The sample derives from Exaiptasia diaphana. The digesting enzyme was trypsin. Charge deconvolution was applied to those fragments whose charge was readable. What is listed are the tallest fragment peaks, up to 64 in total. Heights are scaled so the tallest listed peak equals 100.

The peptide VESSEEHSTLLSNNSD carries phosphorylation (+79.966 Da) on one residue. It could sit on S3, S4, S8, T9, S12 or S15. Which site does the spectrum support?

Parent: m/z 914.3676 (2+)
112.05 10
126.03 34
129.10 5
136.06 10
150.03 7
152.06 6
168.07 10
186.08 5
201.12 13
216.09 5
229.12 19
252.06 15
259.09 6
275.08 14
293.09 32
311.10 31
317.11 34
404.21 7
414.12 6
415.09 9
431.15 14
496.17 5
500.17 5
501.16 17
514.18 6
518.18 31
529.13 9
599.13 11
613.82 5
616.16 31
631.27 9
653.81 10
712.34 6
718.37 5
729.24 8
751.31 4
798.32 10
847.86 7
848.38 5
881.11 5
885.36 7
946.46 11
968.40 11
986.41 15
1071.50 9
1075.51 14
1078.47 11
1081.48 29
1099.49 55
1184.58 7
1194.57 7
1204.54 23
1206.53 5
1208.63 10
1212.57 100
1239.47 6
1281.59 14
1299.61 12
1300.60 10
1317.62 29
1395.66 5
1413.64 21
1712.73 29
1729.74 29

ion(s): y3 at 415.09, b12 at 1299.61 and b13 at 1413.64 | fits: S15 | does not fit: S12. Localization to S15 is in line with y5 at 616.16, b10 at 1099.49 and b11 at 1212.57; localization to T9 is not. y5 at 616.16, b10 at 1099.49 and b11 at 1212.57: consistent with S15, not with S8. Modification site S15, peptide VESSEEHSTLLSNNS(+79.97)D.

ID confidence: 0.99
Peak labels: a2 = 201.12, b2 = 229.12, int(EE) = 259.09, y3-H3PO4 = 317.11, y3 = 415.09, y4-H3PO4 = 431.15, y5-H3PO4 = 518.18, y4 = 529.13, y5-NH3 = 599.13, y5 = 616.16, y6-H3PO4 = 631.27, y6 = 729.24, y14-H3PO4^2 = 751.31, b7 = 798.32, b15^2 = 847.86, b8 = 885.36, b9-H2O = 968.40, b9 = 986.41, a10 = 1071.50, b10-H2O = 1081.48, b10 = 1099.49, a11 = 1184.58, b11-H2O = 1194.57, b11 = 1212.57, b12-H2O = 1281.59, b12 = 1299.61, b12 iso1 = 1300.60, b13-H2O = 1395.66, b13 = 1413.64